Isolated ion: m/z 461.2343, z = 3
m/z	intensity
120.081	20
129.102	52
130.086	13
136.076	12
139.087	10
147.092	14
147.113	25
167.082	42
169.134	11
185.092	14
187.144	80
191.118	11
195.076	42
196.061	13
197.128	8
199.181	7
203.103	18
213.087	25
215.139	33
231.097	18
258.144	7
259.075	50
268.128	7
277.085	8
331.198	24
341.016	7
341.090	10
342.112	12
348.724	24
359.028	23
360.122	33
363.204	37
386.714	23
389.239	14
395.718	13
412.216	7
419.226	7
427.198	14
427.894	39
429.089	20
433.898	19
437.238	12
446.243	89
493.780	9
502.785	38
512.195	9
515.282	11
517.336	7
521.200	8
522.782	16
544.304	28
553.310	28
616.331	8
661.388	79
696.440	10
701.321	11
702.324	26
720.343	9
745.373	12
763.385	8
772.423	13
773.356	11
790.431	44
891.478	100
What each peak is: 147.113 is y1, 389.239 is y3, 517.336 is y4, 661.388 is y6, 331.198 is y6++, 790.431 is y7, 395.718 is y7++, 891.478 is y8, 446.243 is y8++, 502.785 is y9++, 553.310 is y10++, 277.085 is b2, 129.102 is y1-H2O, 130.086 is y1-NH3, 258.144 is y2-H2O, 772.423 is y7-H2O, 386.714 is y7-H2O++, 437.238 is y8-H2O++, 493.780 is y9-H2O++, 544.304 is y10-H2O++, 213.087 is b2-CH4SO, 259.075 is b2-H2O, 360.122 is b3-H2O, 187.144 is int TL-CO, 197.128 is int TL-H2O, 203.103 is int TE-CO, 215.139 is int TL, 231.097 is int TE
Assignment: EM[+15.9949]TLTEGSKLEK
Reliability: firm, 99%
Lower-ranked matches: none close
Modified residues: oxidation on M2 | Elemental formula: C57H100N14O23S | Precursor mass error: +0.3 ppm | Explained intensity: 62% | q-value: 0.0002 | Protein match: Enoyl-CoA hydratase, mitochondrial (ECHS1, P30084) | Position in protein: 249-260 | Observed mass: 1380.681 Da

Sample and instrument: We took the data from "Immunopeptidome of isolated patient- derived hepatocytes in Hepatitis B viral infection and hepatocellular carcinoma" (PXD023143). The sample originates from Homo sapiens. Conditions of this sample: extract: HLA-I bound peptides (immunoprecipitation). The experiment did not involve protease digestion of the sample. MS/MS on Orbitrap Fusion Lumos, fragmentation by HCD.